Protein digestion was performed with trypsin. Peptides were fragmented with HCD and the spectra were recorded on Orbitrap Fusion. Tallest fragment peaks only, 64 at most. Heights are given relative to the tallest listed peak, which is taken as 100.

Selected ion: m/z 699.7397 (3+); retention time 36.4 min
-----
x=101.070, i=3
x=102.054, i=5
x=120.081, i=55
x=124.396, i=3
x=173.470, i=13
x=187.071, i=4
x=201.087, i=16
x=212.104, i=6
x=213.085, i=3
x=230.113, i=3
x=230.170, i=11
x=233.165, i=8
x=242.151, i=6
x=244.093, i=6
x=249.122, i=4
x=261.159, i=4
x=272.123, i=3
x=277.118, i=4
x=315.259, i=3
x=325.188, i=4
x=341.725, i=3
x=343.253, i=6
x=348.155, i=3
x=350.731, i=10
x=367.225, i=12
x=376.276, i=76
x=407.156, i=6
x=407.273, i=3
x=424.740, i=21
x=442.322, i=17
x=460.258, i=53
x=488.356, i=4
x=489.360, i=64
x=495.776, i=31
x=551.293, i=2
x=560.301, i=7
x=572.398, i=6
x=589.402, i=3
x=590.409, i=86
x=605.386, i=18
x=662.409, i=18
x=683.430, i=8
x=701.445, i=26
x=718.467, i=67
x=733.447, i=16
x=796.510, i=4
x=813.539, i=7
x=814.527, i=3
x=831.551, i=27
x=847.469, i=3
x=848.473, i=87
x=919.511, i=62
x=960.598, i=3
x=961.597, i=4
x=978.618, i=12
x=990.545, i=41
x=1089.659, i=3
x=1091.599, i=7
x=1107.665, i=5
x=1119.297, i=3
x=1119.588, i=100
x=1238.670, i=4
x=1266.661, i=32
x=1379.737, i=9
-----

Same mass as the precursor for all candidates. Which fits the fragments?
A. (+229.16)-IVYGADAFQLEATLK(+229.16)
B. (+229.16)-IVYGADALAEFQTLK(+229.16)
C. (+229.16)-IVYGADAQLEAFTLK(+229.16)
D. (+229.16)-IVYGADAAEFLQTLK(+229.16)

D. b and y ions with a match: 10 for A, 12 for B, 10 for C and 18 for D.

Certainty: 99%
Peaks accounted for:
376.276 → y1
489.360 → y2
590.409 → y3
718.467 → y4
831.551 → y5
978.618 → y6
1107.665 → y7
343.253 → b1
442.322 → b2
605.386 → b3
662.409 → b4
733.447 → b5
848.473 → b6
919.511 → b7
990.545 → b8
1119.588 → b9
1266.661 → b10
1379.737 → b11
572.398 → y3-H2O
701.445 → y4-NH3
350.731 → y4-H2O^2+
813.539 → y5-H2O
814.527 → y5-NH3
407.273 → y5-H2O^2+
961.597 → y6-NH3
1089.659 → y7-H2O
315.259 → a1
1091.599 → a9
1238.670 → a10
187.071 → int. AD
201.087 → int. AE
212.104 → int. QT-H2O
230.113 → int. QT
233.165 → int. FL-CO
242.151 → int. LQ
244.093 → int. GAD
249.122 → int. EF-CO
261.159 → int. FL
272.123 → int. AAE
277.118 → int. EF
348.155 → int. AEF
407.156 → int. YGAD
101.070 → Imm-Q
102.054 → Imm-E
120.081 → Imm-F
230.170 → whole tag